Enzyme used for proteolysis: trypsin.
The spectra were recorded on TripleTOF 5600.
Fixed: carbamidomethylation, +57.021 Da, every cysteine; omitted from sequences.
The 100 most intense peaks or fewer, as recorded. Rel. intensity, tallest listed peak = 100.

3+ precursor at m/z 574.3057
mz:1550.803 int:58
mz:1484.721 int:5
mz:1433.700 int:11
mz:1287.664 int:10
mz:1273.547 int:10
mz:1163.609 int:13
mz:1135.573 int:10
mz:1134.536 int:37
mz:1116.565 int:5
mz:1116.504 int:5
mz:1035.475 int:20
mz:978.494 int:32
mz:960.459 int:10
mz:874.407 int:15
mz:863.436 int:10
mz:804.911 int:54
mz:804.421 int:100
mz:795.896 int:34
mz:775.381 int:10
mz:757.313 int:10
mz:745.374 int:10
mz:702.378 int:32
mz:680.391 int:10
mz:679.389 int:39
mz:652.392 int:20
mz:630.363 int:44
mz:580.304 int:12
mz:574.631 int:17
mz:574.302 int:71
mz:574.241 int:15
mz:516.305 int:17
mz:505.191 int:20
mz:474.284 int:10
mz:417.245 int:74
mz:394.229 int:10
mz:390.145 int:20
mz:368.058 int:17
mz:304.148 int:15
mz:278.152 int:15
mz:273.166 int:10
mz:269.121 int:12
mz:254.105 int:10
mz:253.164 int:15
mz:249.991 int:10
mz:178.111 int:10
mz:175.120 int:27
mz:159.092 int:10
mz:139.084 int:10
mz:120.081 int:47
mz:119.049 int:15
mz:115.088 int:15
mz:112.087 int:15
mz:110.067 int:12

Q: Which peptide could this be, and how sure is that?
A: LGFLRPYEDNVLER - confident

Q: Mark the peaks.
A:
112.087: imm(R-17)
120.081: imm(F)
175.120: y1
417.245: y3
474.284: internal GFLR
516.305: y4
630.363: y5
702.378: y11^2+
745.374: y6
795.896: y13-17^2+
804.421: y13^2+
1134.536: y9
1287.664: b11-17
1550.803: y12

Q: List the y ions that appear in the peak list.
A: y1, y3, y4, y5, y6, y9, y11, y12 and y13.

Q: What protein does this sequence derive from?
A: Spatacsin carboxy-terminus protein (At4g39420, F4JW20), residues 1113 to 1126; the same sequence is also encoded elsewhere (other genes: 4).

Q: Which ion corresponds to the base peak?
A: m/z 804.421 is identified as y13^2+, representing the last 13 residues (GFLRPYEDNVLER), charge 2+.

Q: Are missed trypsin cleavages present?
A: None were missed.